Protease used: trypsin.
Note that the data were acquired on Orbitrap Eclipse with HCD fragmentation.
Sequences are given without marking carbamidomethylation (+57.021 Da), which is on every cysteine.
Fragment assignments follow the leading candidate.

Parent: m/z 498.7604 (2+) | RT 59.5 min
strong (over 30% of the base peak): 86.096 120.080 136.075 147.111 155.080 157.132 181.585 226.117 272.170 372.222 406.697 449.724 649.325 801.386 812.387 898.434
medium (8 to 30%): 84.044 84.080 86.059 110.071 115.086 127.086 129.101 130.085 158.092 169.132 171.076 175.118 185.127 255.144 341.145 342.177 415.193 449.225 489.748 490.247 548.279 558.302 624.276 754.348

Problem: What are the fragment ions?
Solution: 86.096 (imm L/I), 812.387 (y6), 136.075 (imm Y), 120.080 (imm F), 157.132 (a2), 272.170 (y2), 649.325 (y5), 406.697 (y6++), 185.127 (b2), 490.247 (parent-NH3++), 489.748 (parent-H2O++), 175.118 (y1), 548.279 (y4), 255.144 (y2-NH3), 84.044 (imm E-H2O), 158.092 (y1-NH3)

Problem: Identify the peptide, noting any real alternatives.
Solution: ALYTFEPR - confident